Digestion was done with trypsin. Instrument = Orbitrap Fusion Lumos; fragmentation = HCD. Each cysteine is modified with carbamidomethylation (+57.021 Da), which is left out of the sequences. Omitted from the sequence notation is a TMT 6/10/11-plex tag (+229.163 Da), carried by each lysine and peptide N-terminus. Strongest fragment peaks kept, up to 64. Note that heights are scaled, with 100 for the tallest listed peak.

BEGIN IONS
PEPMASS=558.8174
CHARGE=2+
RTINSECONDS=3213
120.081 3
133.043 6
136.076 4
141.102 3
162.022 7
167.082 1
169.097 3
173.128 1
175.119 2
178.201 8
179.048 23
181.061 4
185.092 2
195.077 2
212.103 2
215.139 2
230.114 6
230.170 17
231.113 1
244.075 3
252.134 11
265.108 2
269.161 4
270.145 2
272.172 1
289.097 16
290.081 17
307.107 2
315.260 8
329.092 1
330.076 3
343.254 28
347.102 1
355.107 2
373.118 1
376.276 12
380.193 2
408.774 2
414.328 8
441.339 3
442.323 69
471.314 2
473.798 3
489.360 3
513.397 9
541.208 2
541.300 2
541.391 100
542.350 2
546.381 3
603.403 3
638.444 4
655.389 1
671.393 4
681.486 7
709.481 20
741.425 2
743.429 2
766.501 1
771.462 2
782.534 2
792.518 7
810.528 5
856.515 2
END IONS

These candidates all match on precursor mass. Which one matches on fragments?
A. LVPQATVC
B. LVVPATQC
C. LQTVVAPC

B, LVVPATQC. b and y ions matched: 3 for A, 8 for B and 3 for C.

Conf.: confident
Assignments: 179.048 -> y1 | 307.107 -> y2 | 343.254 -> b1 | 442.323 -> b2 | 541.391 -> b3 | 638.444 -> b4 | 709.481 -> b5 | 810.528 -> b6 | 289.097 -> y2-H2O | 290.081 -> y2-NH3 | 792.518 -> b6-H2O | 315.260 -> a1 | 414.328 -> a2 | 513.397 -> a3 | 681.486 -> a5 | 782.534 -> a6 | 141.102 -> internal-PA-CO | 169.097 -> internal-PA | 212.103 -> internal-TQ-H2O | 230.114 -> internal-TQ | 252.134 -> internal-PAT-H2O | 270.145 -> internal-PAT | 133.043 -> imm(C(cam)) | 230.170 -> tag ion